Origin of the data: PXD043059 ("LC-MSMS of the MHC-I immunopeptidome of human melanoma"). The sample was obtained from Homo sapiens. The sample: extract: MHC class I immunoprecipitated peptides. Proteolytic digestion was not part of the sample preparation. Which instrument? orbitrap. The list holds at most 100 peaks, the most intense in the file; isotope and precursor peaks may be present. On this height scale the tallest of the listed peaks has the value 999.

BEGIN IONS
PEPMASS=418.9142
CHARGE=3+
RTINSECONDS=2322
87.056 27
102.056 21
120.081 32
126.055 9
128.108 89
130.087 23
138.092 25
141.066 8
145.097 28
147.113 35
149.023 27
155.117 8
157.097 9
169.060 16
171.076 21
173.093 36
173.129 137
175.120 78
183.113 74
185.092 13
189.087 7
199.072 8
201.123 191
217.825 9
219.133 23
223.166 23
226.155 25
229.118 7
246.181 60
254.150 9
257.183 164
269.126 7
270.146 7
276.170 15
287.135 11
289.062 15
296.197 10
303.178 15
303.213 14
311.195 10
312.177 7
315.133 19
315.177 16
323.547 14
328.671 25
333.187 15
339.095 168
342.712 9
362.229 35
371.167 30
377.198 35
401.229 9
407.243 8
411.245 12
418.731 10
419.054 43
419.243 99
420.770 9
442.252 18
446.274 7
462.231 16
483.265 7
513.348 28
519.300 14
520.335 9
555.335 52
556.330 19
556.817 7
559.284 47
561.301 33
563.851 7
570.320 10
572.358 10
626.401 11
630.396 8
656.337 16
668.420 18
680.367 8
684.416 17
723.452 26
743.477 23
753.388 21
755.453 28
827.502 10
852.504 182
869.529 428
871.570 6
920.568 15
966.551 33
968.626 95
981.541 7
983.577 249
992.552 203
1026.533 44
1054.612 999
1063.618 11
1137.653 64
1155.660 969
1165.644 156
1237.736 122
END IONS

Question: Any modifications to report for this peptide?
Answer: No, none to report.

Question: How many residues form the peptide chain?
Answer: 11 residues long.

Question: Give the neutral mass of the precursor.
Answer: 1253.721 Da, where the mass equals 3 times (m/z − 1.00728).

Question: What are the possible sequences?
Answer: VTANPSIIRQR (prob. 99%)

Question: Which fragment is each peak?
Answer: 175.120 y1; 303.178 y2; 572.358 y4; 869.529 y7; 983.577 y8; 1054.612 y9; 1155.660 y10; 201.123 b2; 442.252 y3-NH3; 555.335 y4-NH3; 668.420 y5-NH3; 755.453 y6-NH3; 852.504 y7-NH3; 966.551 y8-NH3; 519.300 y9-NH3 2+; 1137.653 y10-H2O; 183.113 b2-H2O; 254.150 b3-H2O; 173.129 a2; 145.097 int. TA-CO; 157.097 int. PS-CO; 173.093 int. TA; 185.092 int. PS; 269.126 int. TAN-H2O; 287.135 int. TAN; 87.056 immonium N

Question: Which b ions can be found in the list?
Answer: b2.